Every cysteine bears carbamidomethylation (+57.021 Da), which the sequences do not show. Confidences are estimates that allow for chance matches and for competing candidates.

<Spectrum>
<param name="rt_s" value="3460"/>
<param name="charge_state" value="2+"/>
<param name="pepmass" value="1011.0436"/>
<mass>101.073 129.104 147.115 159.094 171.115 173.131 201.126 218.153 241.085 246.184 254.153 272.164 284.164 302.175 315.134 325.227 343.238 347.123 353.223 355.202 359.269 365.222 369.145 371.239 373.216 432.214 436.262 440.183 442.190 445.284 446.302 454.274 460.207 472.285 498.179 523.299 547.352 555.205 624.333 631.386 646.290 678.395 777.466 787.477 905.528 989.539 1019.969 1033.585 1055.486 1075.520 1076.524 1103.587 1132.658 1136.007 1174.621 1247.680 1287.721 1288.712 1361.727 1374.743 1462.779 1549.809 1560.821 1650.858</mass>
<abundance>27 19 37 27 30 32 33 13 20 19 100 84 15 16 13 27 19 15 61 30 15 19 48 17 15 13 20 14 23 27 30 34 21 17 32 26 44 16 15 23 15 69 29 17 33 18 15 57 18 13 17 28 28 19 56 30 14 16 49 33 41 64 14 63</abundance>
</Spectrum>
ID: VATVTSTNDVQQVMTSLVK
Assignment confidence: firm, 99%
Modified residues: none
Molecular formula: C85H149N23O31S
Calculated monoisotopic mass: 2020.0511 Da
Precursor mass error: +10.7 ppm
Share of listed intensity explained: 60%
Backbone bonds with an ion: 17 of 18
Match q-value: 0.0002
Protein match: ABC transporter substrate-binding protein (RAK27_06780, A0AAW9JSW3)
Species: Carnobacterium maltaromaticum
Measured neutral mass: 2020.073 Da
Order not shown by the fragments: V1-A2
Fragment annotation: 254.15 b3-18 | 272.16 b3 | 678.40 y6 | 1549.81 y14 | 1650.86 y15 | 353.22 b4-18 | 1033.59 y9 | 1361.73 y12 | 547.35 y5 | 1462.78 y13 | 147.12 y1 | 454.27 b5-18 | 201.13 internal TV | 905.53 y8 | 173.13 internal TV-28 | 171.12 b2 | 446.30 y4 | 1247.68 y11 | 777.47 y7 | 1132.66 y10 | 101.07 immonium Q | 129.10 y1-18 | 246.18 y2 | 343.24 a4 | 472.29 b5 | 371.24 b4 | 302.18 internal TVT | 359.27 y3 | 284.16 internal TVT-18 | 373.22 internal ATVT

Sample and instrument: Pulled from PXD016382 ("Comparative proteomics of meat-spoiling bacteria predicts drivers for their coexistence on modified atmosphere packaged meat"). Conditions of this sample: material: bacterial cells; medium: meat simulation medium; time: exponential growth phase. Digested with trypsin. Spectra from Q Exactive HF-X, fragmentation method HCD.